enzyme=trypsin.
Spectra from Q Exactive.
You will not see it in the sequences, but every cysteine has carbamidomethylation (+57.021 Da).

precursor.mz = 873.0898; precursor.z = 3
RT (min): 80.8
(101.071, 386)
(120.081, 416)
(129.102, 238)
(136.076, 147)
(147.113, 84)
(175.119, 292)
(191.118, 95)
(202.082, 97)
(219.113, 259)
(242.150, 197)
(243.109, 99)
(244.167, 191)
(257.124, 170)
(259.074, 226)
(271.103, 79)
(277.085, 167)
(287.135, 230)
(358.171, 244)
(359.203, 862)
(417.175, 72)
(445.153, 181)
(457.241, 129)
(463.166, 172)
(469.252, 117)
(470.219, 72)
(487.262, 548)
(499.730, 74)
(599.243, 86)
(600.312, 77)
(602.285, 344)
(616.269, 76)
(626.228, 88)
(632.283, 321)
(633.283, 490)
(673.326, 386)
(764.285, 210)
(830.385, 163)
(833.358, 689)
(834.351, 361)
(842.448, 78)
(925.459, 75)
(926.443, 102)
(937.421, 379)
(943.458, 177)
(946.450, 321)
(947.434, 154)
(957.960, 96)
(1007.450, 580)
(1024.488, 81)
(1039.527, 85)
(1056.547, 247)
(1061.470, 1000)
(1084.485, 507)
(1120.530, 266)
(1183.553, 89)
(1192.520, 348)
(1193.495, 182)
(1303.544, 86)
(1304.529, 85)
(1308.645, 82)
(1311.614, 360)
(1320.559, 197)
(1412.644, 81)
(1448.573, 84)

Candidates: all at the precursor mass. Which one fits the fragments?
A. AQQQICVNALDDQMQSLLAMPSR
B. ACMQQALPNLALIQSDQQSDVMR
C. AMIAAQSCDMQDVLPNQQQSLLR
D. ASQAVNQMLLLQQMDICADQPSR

Option: D; peptide: ASQAVNQMLLLQQMDICADQPSR.

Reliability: 0.99
Peaks accounted for:
101.071,immonium Q
175.119,y1
242.150,int(LQ)
243.109,int(NQ)
257.124,int(QQ)
287.135,b3
358.171,b4
359.203,y3
417.175,y7²⁺
457.241,b5
469.252,y4-H2O
487.262,y4
602.285,y5
673.326,y6
830.385,b8
833.358,y7
925.459,b9-H2O
926.443,b9-NH3
943.458,b9
946.450,y8
1039.527,b10-NH3
1056.547,b10
1061.470,y9
1192.520,y10
1303.544,y11-NH3
1320.559,y11